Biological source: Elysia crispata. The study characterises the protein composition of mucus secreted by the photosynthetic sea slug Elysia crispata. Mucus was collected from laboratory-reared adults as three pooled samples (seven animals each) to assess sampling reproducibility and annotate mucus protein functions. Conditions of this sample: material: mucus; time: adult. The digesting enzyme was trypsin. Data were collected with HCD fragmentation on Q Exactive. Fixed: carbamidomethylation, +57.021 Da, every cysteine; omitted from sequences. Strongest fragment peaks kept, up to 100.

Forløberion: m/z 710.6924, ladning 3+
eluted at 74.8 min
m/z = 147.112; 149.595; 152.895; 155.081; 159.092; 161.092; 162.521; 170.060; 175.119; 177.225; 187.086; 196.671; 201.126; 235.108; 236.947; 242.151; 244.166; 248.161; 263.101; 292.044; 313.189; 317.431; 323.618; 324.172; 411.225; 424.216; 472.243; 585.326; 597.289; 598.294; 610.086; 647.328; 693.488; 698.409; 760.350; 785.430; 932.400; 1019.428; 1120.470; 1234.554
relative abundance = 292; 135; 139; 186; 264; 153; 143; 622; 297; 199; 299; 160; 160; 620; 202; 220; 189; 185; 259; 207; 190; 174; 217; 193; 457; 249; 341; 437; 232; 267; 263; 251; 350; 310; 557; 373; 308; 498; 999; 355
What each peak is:
y10 1120.470
y6 760.350
y9 1019.428
y3 411.225
b5 585.326
b4 472.243
b6 698.409
y8 932.400
y1 147.112
y5 597.289
int LQA 313.189
y2 248.161
Best match: LTEQLLQAITSGDYGEYTK
Certainty: 99%
Modified residues: none; Elemental formula: C94H148N22O34; Calculated mass: 2129.0528 Da; Precursor mass error: +1.2 ppm; Share of listed intensity explained: 40%; Taxon: Elysia crispata; Precursor neutral mass: 2129.055 Da; Order taken from the database: L1-Q4, Q7-I9, G12-D13, G15-E16